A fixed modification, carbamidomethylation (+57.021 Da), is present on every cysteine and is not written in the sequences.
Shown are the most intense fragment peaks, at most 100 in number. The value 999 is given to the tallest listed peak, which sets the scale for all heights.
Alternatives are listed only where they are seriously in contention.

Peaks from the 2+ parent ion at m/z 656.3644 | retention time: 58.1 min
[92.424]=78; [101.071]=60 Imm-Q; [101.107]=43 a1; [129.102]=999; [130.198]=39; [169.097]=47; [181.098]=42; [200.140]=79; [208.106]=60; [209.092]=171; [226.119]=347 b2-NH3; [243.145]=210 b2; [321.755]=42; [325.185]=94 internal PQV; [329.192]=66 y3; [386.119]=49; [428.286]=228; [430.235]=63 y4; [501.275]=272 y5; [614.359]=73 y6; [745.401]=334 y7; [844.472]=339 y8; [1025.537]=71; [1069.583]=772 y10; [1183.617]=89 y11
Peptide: KNPQVMIATPGR (99%)
Modified residues: none
Calculated mass: 1310.7129 Da
Precursor mass error: +1.0 ppm
Matched intensity: 59%
Bonds covered: 8 of 11
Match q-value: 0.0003
Source protein: DEAD-box ATP-dependent RNA helicase RhpA (rhpA, O25029)
Taxon: Helicobacter pylori
Residues the ladder does not order: P3-Q4, P10-R12

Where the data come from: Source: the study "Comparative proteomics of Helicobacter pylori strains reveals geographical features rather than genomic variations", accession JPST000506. Proteins were digested with trypsin.